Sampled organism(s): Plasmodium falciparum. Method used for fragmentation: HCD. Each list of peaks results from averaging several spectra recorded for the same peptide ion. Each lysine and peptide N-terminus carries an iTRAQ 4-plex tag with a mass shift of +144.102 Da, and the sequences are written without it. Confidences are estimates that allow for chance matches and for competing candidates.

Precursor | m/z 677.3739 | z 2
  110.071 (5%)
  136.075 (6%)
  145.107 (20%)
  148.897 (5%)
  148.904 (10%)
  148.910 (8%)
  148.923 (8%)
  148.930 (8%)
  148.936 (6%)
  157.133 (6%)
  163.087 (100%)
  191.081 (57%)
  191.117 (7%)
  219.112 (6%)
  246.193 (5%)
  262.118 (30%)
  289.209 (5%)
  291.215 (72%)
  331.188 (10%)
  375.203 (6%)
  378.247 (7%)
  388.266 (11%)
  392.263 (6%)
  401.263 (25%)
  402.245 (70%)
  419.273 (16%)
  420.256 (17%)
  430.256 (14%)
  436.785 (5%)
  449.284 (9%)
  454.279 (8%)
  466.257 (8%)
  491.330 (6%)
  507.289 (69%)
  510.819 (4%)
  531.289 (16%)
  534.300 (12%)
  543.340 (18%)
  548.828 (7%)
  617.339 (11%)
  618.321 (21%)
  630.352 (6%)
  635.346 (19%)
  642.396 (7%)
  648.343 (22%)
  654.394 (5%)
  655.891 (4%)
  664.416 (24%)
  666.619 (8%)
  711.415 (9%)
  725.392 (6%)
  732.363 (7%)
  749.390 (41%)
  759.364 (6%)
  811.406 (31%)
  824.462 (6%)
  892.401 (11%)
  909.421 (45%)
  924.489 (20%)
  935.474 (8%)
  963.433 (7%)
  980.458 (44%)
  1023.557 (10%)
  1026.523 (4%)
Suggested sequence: WVIYNDQK
Confidence in the match: confident
Elemental formula: C58[13C]6H96N14[15N]2O16 | Calculated monoisotopic mass: 1352.7332 Da | Bond coverage: 7 of 7 | Residues whose order the peaks leave open: none
What each peak is: 136.08: immonium Y, 145.11: whole tag, 291.22: y1, 331.19: b1, 401.26: y2-H2O, 402.25: y2-NH3, 419.27: y2, 430.26: b2, 534.30: y3, 543.34: b3, 648.34: y4, 811.41: y5, 924.49: y6, 935.47: b6, 1023.56: y7